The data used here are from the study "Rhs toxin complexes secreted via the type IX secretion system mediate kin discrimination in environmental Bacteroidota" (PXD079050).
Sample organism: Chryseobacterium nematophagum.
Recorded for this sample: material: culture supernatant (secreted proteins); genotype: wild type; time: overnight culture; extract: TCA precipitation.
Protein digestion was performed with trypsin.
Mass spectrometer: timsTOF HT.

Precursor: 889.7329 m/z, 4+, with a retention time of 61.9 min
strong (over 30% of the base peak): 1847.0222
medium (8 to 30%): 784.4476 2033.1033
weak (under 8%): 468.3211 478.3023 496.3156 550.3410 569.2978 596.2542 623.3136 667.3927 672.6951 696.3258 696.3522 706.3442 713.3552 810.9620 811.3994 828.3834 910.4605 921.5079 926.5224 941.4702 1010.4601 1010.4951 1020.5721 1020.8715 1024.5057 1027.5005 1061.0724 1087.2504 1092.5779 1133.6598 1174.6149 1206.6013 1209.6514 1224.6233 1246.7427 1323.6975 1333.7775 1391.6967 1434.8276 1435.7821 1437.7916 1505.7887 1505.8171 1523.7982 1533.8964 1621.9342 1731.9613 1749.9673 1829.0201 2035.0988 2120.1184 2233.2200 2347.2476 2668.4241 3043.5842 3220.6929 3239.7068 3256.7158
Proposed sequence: ISVPVPNNTTSVNLSWPESVTSLIVHPHVYLR [near certain]
Modified residues: none
Formula: C162H255N43O47
Monoisotopic mass: 3554.8886 Da
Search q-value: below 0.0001
From protein: GEVED domain-containing protein (D1632_15945, A0A3M7LAN5)
Residues: 1367-1398
Measured neutral mass: 3554.902 Da
Residues whose order the peaks leave open: I1-V3, P4-V5, P6-V12, P27-H28, V29-R32
Peak labels:
ion	m/z
y4	550.3410
y6	784.4476
y7	921.5079
y8	1020.5721
y9	1133.6598
y10	1246.7427
y11	1333.7775
y11 2+	667.3927
y12	1434.8276
y13	1533.8964
y14 2+	810.9620
y15	1749.9673
y16	1847.0222
y17	2033.1033
y18	2120.1184
y19	2233.2200
y20	2347.2476
y27 3+	1020.8715
y29	3256.7158
b5	496.3156
b12	1209.6514
b13	1323.6975
b15	1523.7982
y15-H2O	1731.9613
y16-H2O	1829.0201
y27-NH3	3043.5842
y29-NH3	3239.7068
b5-H2O	478.3023
b11-H2O	1092.5779
b15-H2O	1505.7887
a5	468.3211
internal PVPNNT	623.3136